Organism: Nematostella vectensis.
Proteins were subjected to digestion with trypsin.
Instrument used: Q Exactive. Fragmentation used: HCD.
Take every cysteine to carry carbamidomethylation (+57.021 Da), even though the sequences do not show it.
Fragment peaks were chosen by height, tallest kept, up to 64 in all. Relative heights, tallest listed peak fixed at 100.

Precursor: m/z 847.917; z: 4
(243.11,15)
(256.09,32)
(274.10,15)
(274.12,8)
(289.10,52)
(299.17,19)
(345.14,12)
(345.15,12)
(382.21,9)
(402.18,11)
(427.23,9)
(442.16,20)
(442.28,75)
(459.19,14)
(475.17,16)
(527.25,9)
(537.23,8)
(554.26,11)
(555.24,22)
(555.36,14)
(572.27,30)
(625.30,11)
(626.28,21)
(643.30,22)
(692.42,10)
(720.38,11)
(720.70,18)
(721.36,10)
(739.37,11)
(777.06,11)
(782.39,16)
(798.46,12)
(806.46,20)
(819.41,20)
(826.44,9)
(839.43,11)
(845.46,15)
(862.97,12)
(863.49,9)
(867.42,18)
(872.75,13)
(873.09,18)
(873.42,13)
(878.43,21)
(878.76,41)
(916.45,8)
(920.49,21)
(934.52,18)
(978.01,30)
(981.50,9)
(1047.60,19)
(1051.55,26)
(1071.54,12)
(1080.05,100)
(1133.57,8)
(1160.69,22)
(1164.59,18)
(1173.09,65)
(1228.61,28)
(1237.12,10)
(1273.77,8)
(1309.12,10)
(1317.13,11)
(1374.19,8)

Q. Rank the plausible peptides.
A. DTGANLAICQWGFDDEANHLLLQNHLPAVR 99%

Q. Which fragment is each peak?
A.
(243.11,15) internal-QN
(256.09,32) b3-H2O
(274.10,15) b3
(274.12,8) ?
(289.10,52) internal-CQ
(299.17,19) internal-ANL
(345.14,12) b4
(345.15,12) ?
(382.21,9) ?
(402.18,11) internal-ICQ
(427.23,9) ?
(442.16,20) b5-NH3
(442.28,75) y4
(459.19,14) b5
(475.17,16) internal-CQW
(527.25,9) ?
(537.23,8) ?
(554.26,11) b6-H2O
(555.24,22) b6-NH3
(555.36,14) y5
(572.27,30) b6
(625.30,11) b7-H2O
(626.28,21) b7-NH3
(643.30,22) b7
(692.42,10) y6
(720.38,11) y19+++
(720.70,18) ?
(721.36,10) ?
(739.37,11) b8-NH3
(777.06,11) ?
(782.39,16) y20+++
(798.46,12) y14++
(806.46,20) y7
(819.41,20) ?
(826.44,9) ?
(839.43,11) ?
(845.46,15) ?
(862.97,12) y15++
(863.49,9) ?
(867.42,18) ?
(872.75,13) ?
(873.09,18) ?
(873.42,13) ?
(878.43,21) y22+++
(878.76,41) y22+++ 13C
(916.45,8) ?
(920.49,21) y16++
(934.52,18) y8
(978.01,30) y17++
(981.50,9) ?
(1047.60,19) y9
(1051.55,26) y18++
(1071.54,12) y19-NH3++
(1080.05,100) y19++
(1133.57,8) ?
(1160.69,22) y10
(1164.59,18) y20-NH3++
(1173.09,65) y20++
(1228.61,28) y21-NH3++
(1237.12,10) y21++
(1273.77,8) y11
(1309.12,10) ?
(1317.13,11) y22++
(1374.19,8) ?

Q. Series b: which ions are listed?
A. b3, b4, b5, b6 and b7.

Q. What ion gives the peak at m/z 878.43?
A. The m/z 878.43 peak is y22+++, meaning the last 22 residues (CQWGFDDEANHLLLQNHLPAVR), charge 3+.

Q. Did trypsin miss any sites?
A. No missed sites.

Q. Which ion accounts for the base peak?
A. m/z 1080.05 corresponds to y19++, i.e. the last 19 residues (GFDDEANHLLLQNHLPAVR), charge 2+.